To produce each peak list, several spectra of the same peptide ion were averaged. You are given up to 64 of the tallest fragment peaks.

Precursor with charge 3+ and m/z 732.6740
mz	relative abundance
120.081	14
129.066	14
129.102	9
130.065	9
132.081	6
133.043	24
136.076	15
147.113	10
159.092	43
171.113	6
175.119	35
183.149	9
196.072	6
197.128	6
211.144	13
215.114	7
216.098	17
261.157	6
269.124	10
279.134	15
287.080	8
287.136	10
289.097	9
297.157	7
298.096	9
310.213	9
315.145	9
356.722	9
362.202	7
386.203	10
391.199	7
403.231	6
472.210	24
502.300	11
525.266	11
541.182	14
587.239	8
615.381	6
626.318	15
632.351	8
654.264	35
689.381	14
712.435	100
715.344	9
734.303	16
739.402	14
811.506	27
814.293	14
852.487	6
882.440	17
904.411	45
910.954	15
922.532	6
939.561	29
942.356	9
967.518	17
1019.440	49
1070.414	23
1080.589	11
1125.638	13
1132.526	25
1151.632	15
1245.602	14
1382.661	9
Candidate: AGSC(+57.02)GPGNLHLIN(+0.98)GLFDC(+57.02)HR (99%)
Elemental formula: C92H142N30O29S2
Intensity explained: 33%
Protein match: Pyruvate dehydrogenase [ubiquinone] (poxB, P07003)
Position in protein: 71-90
Order not fixed by the main ion series: A1-G2, P6-L9, G14-L15, F16-D17, C18-H19
Peak labels: imm(F) at 120.081; b2 at 129.066; imm(C(cam)) at 133.043; y1 at 175.119; b3 at 216.098; internal-PGN at 269.124; y3 at 472.210; internal-PGNLHL at 632.351; y5 at 734.303; y15 2+ at 882.440; y7 at 904.411; y16 2+ at 910.954; y8 at 1019.440; y9 at 1132.526; y10 at 1245.602; y11 at 1382.661

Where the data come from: This one is from Escherichia coli. Fragmentation = HCD.